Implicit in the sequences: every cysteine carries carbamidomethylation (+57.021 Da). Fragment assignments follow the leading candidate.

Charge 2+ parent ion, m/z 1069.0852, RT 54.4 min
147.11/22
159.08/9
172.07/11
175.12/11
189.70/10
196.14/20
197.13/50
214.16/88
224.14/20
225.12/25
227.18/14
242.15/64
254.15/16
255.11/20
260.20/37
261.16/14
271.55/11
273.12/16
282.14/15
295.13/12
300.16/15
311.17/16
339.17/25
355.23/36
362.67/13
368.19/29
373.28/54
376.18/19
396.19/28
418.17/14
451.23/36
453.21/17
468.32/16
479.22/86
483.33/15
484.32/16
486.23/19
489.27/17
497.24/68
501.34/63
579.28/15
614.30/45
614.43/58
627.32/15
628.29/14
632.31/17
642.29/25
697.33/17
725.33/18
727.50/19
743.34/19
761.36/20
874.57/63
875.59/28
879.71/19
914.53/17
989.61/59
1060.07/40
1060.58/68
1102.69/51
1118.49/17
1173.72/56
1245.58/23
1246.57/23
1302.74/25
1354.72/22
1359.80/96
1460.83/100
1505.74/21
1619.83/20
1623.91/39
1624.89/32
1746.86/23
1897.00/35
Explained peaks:
y1 +K	147.11
y2 +I	260.20
y3 +I	373.28
y4 +Q	501.34
y5 +L	614.43
y6 +I	727.50
y7 +F	874.57
y8 +D	989.61
y9 +L	1102.69
y10 +A	1173.72
y12 +GE	1359.80
y13 +T	1460.83
y14 +Y	1623.91
b2 +QL	242.15
y4-H2O	483.33
y4-NH3	484.32
b2-H2O	224.14
b2-NH3	225.12
b3-NH3	282.14
b4-NH3	339.17
b5-NH3	396.19
b6-NH3	497.24
b13-H2O	1245.58
b13-NH3	1246.57
b15-H2O	1505.74
b17-H2O	1746.86
a2	214.16
precursor-H2O^2+	1060.07
precursor-NH3^2+	1060.58
GT internal	159.08
GGG internal	172.07
IL internal	227.18
FI internal	261.16
GGGT internal	273.12
ALD internal	300.16
ILQ internal	355.23
LDF internal	376.18
ILQI internal	468.32
LDFI internal	489.27
Peptide candidates:
* QLGGGTYTGEALDFILQIIK (99%)
Elemental formula: C98H157N23O30; Calculated monoisotopic mass: 2136.1467 Da; Error: +4.3 ppm; Backbone bonds with an ion: 14 of 19; Observed mass: 2136.156 Da

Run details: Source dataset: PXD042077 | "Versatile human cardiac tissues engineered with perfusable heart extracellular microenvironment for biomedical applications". Taxonomy: Sus scrofa domesticus. The sample: material: decellularized heart extracellular matrix hydrogel. The digest was prepared with trypsin. These are HCD spectra acquired on Q Exactive HF.